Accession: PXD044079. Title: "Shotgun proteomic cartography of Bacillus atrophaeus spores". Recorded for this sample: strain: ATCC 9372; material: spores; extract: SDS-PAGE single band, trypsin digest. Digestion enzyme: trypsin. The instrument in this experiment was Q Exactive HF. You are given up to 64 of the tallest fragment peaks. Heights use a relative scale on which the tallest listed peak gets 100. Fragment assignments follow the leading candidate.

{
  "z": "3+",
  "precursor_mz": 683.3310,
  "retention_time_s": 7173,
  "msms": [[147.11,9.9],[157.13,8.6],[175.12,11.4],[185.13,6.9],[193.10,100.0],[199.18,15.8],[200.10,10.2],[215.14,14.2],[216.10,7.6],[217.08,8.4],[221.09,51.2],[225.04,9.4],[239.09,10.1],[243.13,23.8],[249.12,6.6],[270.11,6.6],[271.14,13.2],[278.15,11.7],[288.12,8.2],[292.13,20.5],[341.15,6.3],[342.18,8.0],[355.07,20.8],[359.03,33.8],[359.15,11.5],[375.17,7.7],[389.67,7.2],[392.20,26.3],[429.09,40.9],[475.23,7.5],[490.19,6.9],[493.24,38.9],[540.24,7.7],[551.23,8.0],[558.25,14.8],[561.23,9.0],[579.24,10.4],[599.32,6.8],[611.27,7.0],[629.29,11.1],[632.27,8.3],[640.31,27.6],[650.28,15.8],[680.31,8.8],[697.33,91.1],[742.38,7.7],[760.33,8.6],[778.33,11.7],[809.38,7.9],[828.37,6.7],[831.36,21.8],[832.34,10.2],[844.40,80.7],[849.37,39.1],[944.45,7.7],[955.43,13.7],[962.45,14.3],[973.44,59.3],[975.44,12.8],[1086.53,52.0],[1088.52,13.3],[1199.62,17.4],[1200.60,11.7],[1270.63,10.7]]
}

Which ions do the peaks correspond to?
{"147.11": "y1", "157.13": "internal AI-CO", "185.13": "internal AI", "193.10": "a2", "200.10": "internal AQ", "215.14": "internal LE-CO", "216.10": "internal TN", "217.08": "internal SE", "221.09": "b2", "243.13": "internal LE", "249.12": "internal FT", "270.11": "internal ASE-H2O", "271.14": "internal AAQ", "278.15": "y2", "288.12": "internal ASE", "292.13": "b3", "342.18": "internal AAQA", "359.15": "internal ASEA", "375.17": "y3-NH3", "392.20": "y3", "475.23": "y4-H2O", "490.19": "b5-H2O", "493.24": "y4", "561.23": "b6-H2O", "579.24": "b6", "632.27": "b7-H2O", "640.31": "y5", "650.28": "b7", "680.31": "y6-NH3", "697.33": "y6", "760.33": "b8-H2O", "778.33": "b8", "831.36": "b9-H2O", "832.34": "b9-NH3", "844.40": "y7", "849.37": "b9", "944.45": "b10-H2O", "955.43": "y8-H2O", "962.45": "b10", "973.44": "y8", "1086.53": "y9", "1199.62": "y10"}

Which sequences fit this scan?
GYASEAAQAILEFGFTNMK
Est. probability: 99%

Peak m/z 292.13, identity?
mz=292.13; ion=b3; description=the first 3 residues (GYA), charge 1+

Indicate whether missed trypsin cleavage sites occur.
None.